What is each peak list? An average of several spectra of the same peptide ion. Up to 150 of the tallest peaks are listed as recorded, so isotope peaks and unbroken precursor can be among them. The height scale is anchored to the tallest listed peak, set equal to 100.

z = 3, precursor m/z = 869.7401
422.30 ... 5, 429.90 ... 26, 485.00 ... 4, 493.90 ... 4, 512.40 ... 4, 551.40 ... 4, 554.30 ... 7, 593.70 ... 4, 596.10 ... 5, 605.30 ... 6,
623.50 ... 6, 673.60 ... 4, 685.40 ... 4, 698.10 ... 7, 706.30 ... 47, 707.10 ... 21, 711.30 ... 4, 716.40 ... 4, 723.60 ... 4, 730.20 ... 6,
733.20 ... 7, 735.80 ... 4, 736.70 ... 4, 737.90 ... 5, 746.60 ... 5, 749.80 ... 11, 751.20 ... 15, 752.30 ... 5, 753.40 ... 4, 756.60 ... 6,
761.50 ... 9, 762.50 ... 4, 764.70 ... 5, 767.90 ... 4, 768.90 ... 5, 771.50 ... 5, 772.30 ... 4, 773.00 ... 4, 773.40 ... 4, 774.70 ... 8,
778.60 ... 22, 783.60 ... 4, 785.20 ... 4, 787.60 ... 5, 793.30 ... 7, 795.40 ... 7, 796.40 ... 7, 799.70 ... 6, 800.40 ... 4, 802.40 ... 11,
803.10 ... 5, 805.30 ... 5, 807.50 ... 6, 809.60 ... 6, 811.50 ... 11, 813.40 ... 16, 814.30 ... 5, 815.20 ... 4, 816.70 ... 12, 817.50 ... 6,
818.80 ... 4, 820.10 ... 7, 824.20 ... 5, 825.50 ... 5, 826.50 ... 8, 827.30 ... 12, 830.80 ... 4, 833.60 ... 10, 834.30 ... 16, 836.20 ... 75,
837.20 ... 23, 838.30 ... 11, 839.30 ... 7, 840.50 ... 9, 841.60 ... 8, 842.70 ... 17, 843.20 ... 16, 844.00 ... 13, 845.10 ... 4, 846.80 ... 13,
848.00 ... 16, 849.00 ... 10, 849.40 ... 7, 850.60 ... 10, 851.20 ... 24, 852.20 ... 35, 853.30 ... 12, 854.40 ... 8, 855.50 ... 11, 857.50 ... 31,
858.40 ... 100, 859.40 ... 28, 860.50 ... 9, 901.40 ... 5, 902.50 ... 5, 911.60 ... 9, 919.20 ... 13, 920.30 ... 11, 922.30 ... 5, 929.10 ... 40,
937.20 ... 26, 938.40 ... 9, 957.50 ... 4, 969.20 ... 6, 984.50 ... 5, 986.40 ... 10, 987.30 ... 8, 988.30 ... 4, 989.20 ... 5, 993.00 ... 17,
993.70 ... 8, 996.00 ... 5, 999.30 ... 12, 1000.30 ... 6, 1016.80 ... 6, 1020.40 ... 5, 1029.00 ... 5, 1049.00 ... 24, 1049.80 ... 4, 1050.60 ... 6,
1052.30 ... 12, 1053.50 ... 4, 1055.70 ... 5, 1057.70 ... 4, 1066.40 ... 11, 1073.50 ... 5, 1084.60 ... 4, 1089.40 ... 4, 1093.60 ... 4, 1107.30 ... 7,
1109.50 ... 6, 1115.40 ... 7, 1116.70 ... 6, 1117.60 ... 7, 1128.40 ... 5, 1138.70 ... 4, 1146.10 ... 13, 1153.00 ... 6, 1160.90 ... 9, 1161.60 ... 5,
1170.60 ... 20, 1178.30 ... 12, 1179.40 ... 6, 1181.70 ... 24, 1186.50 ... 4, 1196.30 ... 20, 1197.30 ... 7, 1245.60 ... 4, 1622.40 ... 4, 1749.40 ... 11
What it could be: {"DTSATFQSVDGSPQAEQPPLESTSK": 0.99}
Modified residues: none | Theoretical neutral mass: 2606.1984 Da | Residues the ladder does not order: D1-T5, S8-V9, P13-Q14, P19-K25
Explained peaks: 858.40 y8 | 836.20 y16^2 | 706.30 y13^2 | 929.10 y18^2 | 859.40 y8+i | 429.90 y8^2 | 937.20 b9 | 778.60 y15^2 | 1196.30 b12 or y23^2 | 993.00 y19^2 | 751.20 b7 | 919.20 b9-18 | 1052.30 b10 | 1178.30 b12-18 or b23-18^2 | 811.50 b16^2 | 802.40 b16-18^2 | 749.80 y14^2 | 1066.40 y20^2 | 986.40 y9 | 761.50 y7 | 987.30 y9+i | 733.20 b7-18 | 1115.40 y10 | 752.30 b7+i | 762.50 y7+i | 1053.50 b10+i | 1186.50 y11

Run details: Sample organism: Rattus norvegicus. Fragmented by CID. Expect fragment mass errors of up to 0.5 m/z.